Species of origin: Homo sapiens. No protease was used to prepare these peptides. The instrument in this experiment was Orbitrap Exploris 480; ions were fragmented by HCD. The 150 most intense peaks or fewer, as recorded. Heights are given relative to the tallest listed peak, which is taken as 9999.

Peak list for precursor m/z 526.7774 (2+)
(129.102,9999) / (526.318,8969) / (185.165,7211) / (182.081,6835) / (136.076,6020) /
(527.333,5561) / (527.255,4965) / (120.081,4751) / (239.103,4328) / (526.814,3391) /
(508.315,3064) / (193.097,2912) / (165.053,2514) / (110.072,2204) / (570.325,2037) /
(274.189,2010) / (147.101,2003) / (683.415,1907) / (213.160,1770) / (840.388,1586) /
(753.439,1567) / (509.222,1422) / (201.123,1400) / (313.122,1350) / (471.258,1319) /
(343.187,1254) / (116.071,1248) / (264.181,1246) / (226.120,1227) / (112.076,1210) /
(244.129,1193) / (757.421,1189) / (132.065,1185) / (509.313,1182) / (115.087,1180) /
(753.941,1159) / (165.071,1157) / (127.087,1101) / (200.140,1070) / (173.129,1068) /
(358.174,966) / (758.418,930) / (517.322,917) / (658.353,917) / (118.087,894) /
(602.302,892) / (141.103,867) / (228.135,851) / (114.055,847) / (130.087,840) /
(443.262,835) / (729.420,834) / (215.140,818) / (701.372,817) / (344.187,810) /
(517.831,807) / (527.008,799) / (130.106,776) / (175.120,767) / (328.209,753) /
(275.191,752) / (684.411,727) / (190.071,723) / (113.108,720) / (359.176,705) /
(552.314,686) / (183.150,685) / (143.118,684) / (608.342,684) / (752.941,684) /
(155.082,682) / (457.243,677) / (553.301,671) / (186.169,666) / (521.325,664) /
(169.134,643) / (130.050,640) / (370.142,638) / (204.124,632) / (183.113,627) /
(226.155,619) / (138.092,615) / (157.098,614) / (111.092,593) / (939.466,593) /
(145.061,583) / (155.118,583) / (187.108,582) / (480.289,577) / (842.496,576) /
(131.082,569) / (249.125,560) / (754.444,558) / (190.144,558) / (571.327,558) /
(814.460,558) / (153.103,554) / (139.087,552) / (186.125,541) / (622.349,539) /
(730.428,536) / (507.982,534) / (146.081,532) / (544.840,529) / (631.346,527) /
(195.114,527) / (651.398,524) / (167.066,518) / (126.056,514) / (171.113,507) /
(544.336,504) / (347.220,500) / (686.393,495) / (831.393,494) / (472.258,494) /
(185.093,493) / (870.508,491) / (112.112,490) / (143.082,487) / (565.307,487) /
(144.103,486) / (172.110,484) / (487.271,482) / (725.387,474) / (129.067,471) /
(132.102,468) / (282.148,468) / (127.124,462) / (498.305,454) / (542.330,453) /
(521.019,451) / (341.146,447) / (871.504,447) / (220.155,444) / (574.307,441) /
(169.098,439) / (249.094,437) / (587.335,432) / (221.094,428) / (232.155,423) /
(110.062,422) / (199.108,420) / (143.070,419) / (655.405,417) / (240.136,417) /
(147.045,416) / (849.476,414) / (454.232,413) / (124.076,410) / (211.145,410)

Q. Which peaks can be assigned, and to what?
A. 182.081 y1, 239.103 y2, 370.142 y3, 840.388 y7, 939.466 y8, 213.160 b2, 570.325 b5, 683.415 b6, 814.460 b7, 221.094 y2-18, 552.314 b5-18, 553.301 b5-17, 185.165 a2, 542.330 a5, 358.174 int(DKN), 359.176 int(NIM), 457.243 int(VDKN), 471.258 int(DKNI), 487.271 int(KNIM), 136.076 Imm-Y, 186.169 a2+i, 472.258 int(DKNI)+i, 571.327 b5+i

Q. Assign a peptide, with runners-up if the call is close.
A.
1. LVDKNIMGY, 0.99

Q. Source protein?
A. Alsin (ALS2, Q96Q42), residues 683 to 691.

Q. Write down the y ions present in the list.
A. y1, y2, y3, y7 and y8.